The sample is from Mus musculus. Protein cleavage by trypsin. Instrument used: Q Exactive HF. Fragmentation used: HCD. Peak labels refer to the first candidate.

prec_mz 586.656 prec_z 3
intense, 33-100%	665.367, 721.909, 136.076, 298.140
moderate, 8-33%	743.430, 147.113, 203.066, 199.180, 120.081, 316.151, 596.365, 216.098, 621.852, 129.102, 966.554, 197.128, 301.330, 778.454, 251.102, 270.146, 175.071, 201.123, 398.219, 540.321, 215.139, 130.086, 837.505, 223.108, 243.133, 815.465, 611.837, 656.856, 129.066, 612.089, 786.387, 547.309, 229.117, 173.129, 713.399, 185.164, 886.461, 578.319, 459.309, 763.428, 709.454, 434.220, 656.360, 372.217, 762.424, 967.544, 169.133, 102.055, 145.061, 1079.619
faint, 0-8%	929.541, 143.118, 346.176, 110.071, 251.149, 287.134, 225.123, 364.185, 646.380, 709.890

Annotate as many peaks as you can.
y1: 147.113
y4: 459.309
y5: 596.365
y6: 709.454
y7: 837.505
y8: 966.554
y9: 1079.619
y9++: 540.321
y10++: 621.852
y11++: 665.367
y12++: 721.909
y13++: 778.454
b2: 203.066
b3: 316.151
y1-H2O: 129.102
y1-NH3: 130.086
y11-H2O++: 656.360
y11-NH3++: 656.856
y12-NH3++: 713.399
b3-H2O: 298.140
a2: 175.071
SL-CO internal: 173.129
SL internal: 201.123
LE-CO internal: 215.139
SY-CO internal: 223.108
LE-H2O internal: 225.123
LE internal: 243.133
SY internal: 251.102
IH internal: 251.149
ISY-H2O internal: 346.176
ISY internal: 364.185
imm. E: 102.055
imm. H: 110.071
imm. Y: 136.076

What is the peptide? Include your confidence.
N[+0.9840]SLISYLEQIHRGVK (confidence 0.98)

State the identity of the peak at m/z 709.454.
That peak, m/z 709.454, is y6: the last 6 residues (IHRGVK), charge 1+.